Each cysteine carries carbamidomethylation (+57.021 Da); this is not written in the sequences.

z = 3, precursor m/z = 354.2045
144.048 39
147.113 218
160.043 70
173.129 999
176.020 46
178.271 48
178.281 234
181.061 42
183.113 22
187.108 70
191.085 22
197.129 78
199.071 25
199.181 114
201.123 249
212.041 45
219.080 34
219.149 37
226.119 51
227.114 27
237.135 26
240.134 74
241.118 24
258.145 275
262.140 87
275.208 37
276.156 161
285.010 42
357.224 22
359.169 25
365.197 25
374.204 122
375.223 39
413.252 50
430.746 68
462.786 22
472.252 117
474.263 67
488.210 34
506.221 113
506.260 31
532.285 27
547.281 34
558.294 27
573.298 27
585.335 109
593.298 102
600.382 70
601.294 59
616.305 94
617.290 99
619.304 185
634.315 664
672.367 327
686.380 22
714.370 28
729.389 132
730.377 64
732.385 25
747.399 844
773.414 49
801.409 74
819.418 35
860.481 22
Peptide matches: {"ISLISRDEK": "very strong"}
Chemical formula: C45H81N13O16
Theoretical neutral mass: 1059.5924 Da
Precursor error: -0.7 ppm
Share of listed intensity explained: 62%
Bond coverage: 7 of 8
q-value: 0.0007
Residues whose order the peaks leave open: R6-D7
Ion assignments: 147.11 y1; 276.16 y2; 547.28 y4; 634.32 y5; 747.40 y6; 374.20 y6^2; 860.48 y7; 430.75 y7^2; 474.26 y8^2; 201.12 b2; 258.15 y2-H2O; 616.31 y5-H2O; 617.29 y5-NH3; 729.39 y6-H2O; 730.38 y6-NH3; 365.20 y6-H2O^2; 183.11 b2-H2O; 173.13 a2; 357.22 internal ISR; 359.17 internal SRD; 472.25 internal ISRD; 488.21 internal SRDE

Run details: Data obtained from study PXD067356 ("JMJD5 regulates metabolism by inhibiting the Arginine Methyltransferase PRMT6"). Species listed for the study: Homo sapiens and Mus musculus. The sample: genotype: JMJD5 wild type. Proteins were proteolysed with trypsin. The instrument in this experiment was Orbitrap Fusion Lumos; ions were fragmented by HCD.